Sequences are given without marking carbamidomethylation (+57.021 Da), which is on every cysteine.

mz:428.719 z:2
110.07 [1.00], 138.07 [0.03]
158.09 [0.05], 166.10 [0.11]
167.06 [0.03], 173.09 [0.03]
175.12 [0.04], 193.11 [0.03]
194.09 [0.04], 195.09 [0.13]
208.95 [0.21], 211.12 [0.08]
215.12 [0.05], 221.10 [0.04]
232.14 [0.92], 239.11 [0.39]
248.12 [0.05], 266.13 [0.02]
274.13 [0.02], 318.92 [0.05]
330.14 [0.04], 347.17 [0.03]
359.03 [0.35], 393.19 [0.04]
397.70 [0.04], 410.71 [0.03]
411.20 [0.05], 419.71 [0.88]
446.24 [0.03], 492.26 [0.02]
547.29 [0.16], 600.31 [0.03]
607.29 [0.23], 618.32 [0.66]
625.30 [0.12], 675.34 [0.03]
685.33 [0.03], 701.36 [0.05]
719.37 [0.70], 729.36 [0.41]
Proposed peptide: HTATVDGR
ID confidence: very strong, 99%
Chemical formula: C34H57N13O13 | Share of listed intensity explained: 78% | Cleavages seen: 7 of 7 | Taxon: Homo sapiens | Observed mass: 855.423 Da | Order not fixed by the main ion series: none
Identified fragments:
175.12,y1 +R
232.14,y2 +G
347.17,y3 +D
446.24,y4 +V
547.29,y5 +T
618.32,y6 +A
719.37,y7 +T
239.11,b2 +HT
411.20,b4 +AT
625.30,b6 +VD
158.09,y1-NH3
215.12,y2-NH3
330.14,y3-NH3
600.31,y6-H2O
701.36,y7-H2O
221.10,b2-H2O
393.19,b4-H2O
492.26,b5-H2O
607.29,b6-H2O
211.12,a2
419.71,parent-H2O++
173.09,int TA
110.07,imm(H)

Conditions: The material is from Homo sapiens. Digest: trypsin. The spectra were recorded with HCD fragmentation.